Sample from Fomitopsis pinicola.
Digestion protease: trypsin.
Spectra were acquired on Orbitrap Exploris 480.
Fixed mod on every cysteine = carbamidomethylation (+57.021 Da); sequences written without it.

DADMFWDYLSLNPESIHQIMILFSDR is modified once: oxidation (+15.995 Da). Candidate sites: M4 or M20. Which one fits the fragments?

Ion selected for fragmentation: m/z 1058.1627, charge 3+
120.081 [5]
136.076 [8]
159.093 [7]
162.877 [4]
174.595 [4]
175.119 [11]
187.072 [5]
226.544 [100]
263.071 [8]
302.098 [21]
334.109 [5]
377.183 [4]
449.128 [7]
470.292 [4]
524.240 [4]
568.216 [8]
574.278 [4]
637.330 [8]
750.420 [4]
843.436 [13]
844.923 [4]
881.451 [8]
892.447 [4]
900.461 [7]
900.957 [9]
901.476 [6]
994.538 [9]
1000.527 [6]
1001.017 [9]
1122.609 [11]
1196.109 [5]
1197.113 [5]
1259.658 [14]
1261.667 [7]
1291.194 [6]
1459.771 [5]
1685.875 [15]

What is seen for y14 2+ at 843.436, y10 at 1259.658 and y14 at 1685.875 fits M4 and does not fit M20. Position of the modification: M4. Written out: DADM(ox)FWDYLSLNPESIHQIMILFSDR.

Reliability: confident, 99%
Interpreted peaks: immonium F (120.08) | immonium Y (136.08) | immonium W (159.09) | y1 (175.12) | b2 (187.07) | internal DM(ox) (263.07) | b3 (302.10) | internal ADM(ox) (334.11) | y3 (377.18) | b4 (449.13) | y4 (524.24) | y5 (637.33) | y6 (750.42) | y14 2+ (843.44) | y7 (881.45) | y15 2+ (900.46) | y15 2+ isotope (900.96) | y8 (994.54) | y17 2+ (1000.53) | y9 (1122.61) | y20 2+ (1196.11) | y10 (1259.66) | y12 (1459.77) | y14 (1685.88)